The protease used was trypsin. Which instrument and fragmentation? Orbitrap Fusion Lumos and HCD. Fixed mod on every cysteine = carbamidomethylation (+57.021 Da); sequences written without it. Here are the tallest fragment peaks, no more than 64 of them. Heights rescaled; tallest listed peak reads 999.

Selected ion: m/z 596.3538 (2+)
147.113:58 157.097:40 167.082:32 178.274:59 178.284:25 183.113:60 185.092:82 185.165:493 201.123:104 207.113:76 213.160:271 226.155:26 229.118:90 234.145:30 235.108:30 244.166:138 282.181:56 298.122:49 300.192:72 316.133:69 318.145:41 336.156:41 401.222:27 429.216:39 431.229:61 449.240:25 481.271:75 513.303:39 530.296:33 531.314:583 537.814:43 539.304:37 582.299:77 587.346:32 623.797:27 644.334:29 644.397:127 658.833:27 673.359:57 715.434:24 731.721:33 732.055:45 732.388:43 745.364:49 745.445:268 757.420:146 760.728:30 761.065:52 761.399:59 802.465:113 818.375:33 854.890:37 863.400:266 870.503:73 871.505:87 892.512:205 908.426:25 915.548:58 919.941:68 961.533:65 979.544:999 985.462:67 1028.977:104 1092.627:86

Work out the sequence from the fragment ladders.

The precursor m/z of 596.3538 at charge 2+ translates to a neutral mass of 1190.693 Da.

From a start of water plus a proton (19.018), the y ions read from the C-terminal end:
y1 147.113: +128.095 = K
y2 234.145: +87.032 = S
y 531.314: +297.169 = a gap, not read here
y 644.397: +113.083 = L/I
y 745.445: +101.048 = T
y 892.512: +147.067 = F
y 979.544: +87.032 = S
y 1092.627: +113.083 = L/I
Subtracting the last y ion from MH+: 99.07 = V

b series, read from the N-terminus, starting from a proton (1.007):
b2 213.160: +212.153 = a gap consistent with L/I + V
b3 300.192: +87.032 = S

These singly charged ions give only part of the sequence: VLSFTL(297.169 Da)SK. L stands for leucine or isoleucine, which have the same mass.

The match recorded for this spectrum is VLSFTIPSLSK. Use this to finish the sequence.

297.169 Da is PSL, whose residues add up to 297.169.
The whole peptide comes to 1190.691 Da, against 1190.693 measured.

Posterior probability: 0.99
Fragment matches: 147.113 [y1+]; 234.145 [y2+]; 531.314 [y5+]; 644.397 [y6+]; 745.445 [y7+]; 892.512 [y8+]; 979.544 [y9+]; 1092.627 [y10+]; 213.160 [b2+]; 300.192 [b3+]; 513.303 [y5-H2O+]; 961.533 [y9-H2O+]; 481.271 [y9-H2O++]; 537.814 [y10-H2O++]; 282.181 [b3-H2O+]; 530.296 [b5-H2O+]; 185.165 [a2+]; 587.346 [p-H2O++]; 157.097 [PS-CO internal]; 167.082 [PS-H2O internal]; 183.113 [LS-H2O internal]; 185.092 [PS internal]; 201.123 [LS internal]; 207.113 [SF-CO internal]; 235.108 [SF internal]; 318.145 [SFT-H2O internal]; 336.156 [SFT internal]; 449.240 [LSFT internal]